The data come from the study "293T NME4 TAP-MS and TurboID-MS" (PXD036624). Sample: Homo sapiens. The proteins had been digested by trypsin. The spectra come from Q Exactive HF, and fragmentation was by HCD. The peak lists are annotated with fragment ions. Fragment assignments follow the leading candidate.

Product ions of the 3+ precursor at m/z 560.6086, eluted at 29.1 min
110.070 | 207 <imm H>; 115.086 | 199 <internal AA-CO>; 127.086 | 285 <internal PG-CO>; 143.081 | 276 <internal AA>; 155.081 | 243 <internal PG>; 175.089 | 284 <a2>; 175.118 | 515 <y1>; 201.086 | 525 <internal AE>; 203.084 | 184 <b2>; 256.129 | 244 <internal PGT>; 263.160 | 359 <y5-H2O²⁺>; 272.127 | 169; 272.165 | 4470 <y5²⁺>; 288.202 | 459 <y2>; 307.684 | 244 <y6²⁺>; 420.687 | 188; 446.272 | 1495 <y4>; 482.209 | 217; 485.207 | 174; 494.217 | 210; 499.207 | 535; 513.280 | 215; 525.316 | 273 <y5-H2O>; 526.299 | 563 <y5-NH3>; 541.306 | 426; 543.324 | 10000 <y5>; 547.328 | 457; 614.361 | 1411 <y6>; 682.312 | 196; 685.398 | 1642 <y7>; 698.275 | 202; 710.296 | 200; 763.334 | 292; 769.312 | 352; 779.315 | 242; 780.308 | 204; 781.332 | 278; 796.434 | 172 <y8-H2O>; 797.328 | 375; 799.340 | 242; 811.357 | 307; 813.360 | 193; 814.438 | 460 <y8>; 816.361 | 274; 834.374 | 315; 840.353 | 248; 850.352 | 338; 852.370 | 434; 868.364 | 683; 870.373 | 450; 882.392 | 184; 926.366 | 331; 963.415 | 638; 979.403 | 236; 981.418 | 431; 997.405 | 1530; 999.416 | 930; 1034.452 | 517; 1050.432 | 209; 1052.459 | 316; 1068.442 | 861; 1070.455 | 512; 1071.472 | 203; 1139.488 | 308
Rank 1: AMIGHT(-18.01)DSAEAAPGTIR - 0.25 / AMIGHTD(-18.01)SAEAAPGTIR - 0.25 / AMIGHTDS(-18.01)AEAAPGTIR - 0.25 / AMIGHTDSAE(-18.01)AAPGTIR - 0.10
Protein match: Nucleoside diphosphate kinase, mitochondrial (NME4, O00746) | Protein positions: 122-138 | Taxon: Homo sapiens